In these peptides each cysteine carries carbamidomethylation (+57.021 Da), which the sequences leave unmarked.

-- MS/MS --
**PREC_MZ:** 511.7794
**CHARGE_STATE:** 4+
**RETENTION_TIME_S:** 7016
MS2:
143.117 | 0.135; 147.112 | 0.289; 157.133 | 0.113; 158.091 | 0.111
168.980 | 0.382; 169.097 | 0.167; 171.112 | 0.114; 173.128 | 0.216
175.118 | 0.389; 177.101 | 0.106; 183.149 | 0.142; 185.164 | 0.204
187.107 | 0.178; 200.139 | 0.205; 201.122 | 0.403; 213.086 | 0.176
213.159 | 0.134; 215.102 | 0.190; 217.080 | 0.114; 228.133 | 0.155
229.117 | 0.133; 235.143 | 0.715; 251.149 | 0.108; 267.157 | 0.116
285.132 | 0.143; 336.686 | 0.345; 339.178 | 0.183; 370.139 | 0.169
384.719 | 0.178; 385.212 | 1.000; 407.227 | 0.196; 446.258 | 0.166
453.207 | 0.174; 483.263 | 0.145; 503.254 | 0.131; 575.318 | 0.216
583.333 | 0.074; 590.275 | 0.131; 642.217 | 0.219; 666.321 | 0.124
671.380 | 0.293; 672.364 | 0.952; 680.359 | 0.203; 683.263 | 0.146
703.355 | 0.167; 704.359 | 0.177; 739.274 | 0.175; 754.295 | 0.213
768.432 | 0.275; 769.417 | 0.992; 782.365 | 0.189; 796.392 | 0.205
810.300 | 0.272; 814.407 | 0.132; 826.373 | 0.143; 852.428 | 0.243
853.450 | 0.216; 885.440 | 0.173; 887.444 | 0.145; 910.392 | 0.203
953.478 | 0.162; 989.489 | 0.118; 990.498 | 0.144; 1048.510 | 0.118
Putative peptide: VYSEVHFTLAKPPSVVN(+0.98)R
Assignment confidence: toss-up
Measured neutral mass: 2043.088 Da
Annotation:
mz,ion
175.118,y1
672.364,y6
336.686,y6++
769.417,y7
385.212,y7++
158.091,y1-NH3
583.333,y11-NH3++
235.143,a2
453.207,int SEVH

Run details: Species in the dataset: Macaca mulatta and Rattus norvegicus. Conditions of this sample: material: dorsolateral prefrontal cortex; time: 15.5 years of age; age group: young; extract: heat-stable fraction, total lysate (unenriched). Proteins were proteolysed with trypsin. The mass spectrometer used for acquisition was Q Exactive.